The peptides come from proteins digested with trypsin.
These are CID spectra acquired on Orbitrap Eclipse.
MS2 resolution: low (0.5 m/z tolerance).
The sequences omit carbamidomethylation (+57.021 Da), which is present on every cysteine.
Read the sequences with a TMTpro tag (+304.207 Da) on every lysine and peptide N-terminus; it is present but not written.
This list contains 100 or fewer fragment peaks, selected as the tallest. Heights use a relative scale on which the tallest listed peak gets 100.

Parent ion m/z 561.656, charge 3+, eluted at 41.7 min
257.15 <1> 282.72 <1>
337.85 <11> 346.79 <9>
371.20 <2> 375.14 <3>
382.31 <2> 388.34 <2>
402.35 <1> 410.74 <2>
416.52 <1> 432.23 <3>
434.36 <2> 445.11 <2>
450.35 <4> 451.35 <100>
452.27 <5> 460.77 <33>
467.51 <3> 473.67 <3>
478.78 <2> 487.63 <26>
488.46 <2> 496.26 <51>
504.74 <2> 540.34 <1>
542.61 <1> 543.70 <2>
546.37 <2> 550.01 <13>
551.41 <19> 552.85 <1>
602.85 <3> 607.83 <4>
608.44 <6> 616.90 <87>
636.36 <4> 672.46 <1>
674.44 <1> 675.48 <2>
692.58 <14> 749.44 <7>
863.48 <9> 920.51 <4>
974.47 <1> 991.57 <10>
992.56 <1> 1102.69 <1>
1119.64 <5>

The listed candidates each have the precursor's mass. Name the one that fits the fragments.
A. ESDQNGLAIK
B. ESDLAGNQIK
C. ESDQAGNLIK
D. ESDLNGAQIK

Answer: D
b and y ions with a match: 7 for A, 12 for B, 6 for C and 14 for D.

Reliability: firm
Labelled peaks:
y1: 451.35
b9 2+: 616.90
b7 2+: 496.26
b6 2+: 460.77
b7-H2O 2+: 487.63
b8-H2O 2+: 551.41
y3: 692.58
b7: 991.57
y3 2+: 346.79
b5: 863.48
b4: 749.44
b8: 1119.64
y1 isotope: 452.27
b3: 636.36
b9-H2O 2+: 607.83
b6: 920.51
b5 2+: 432.23
y3-NH3: 675.48
b7 isotope: 992.56